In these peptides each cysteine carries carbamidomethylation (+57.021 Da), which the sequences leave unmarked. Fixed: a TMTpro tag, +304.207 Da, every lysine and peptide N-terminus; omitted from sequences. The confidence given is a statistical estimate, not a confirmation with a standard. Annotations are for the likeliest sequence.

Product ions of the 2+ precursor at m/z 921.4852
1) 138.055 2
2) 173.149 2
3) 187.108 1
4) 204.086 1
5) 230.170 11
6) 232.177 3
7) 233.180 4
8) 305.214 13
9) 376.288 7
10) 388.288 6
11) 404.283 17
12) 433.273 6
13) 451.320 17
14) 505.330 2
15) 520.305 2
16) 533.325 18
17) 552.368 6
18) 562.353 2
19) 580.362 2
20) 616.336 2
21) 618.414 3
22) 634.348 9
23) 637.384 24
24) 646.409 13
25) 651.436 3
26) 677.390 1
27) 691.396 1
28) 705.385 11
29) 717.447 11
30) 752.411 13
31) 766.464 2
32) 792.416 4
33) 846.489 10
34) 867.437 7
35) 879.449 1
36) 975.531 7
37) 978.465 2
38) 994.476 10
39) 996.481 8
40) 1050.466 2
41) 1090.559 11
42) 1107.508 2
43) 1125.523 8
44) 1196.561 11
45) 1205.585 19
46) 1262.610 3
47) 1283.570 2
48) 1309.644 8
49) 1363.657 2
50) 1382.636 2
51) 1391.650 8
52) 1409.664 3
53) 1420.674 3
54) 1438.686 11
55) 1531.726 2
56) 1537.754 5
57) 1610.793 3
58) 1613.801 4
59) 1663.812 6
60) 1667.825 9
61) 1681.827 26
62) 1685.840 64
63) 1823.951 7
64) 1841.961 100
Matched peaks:
305.214: tag ion
376.288: a1
404.283: b1
451.320: y1
505.330: a2
533.325: b2
562.353: y2-H2O
580.362: y2
618.414: a3
637.384: y3
646.409: b3
717.447: b4
752.411: y4
846.489: b5
867.437: y5
975.531: b6
978.465: y6-H2O
996.481: y6
1090.559: b7
1107.508: y7-H2O
1125.523: y7
1196.561: y8
1205.585: b8
1262.610: b9
1309.644: y9
1363.657: a10
1391.650: b10
1420.674: y10-H2O
1438.686: y10
1841.961: p
Plausible peptides:
1. VELAEEDDGEK (prob. 99%)
Modified residues: only the fixed ones
Elemental formula: C66[13C]14H130N14[15N]4O30
Monoisotopic mass: 1840.9551 Da
Precursor error: +0.4 ppm
Cleavages seen: 10 of 10

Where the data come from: The biological material was derived from Rattus norvegicus. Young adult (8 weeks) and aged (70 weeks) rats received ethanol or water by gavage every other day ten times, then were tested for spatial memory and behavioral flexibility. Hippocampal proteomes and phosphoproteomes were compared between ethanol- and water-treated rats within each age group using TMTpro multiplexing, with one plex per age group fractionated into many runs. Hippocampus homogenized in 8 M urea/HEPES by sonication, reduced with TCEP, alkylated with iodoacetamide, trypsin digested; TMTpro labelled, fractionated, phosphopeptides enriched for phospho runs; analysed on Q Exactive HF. The sample: material: hippocampus; time: young adult (8 weeks old at start); tmt mix: ethanol gavage and water gavage rats; fraction: 8. The proteins underwent trypsin digestion. Which instrument? Q Exactive HF.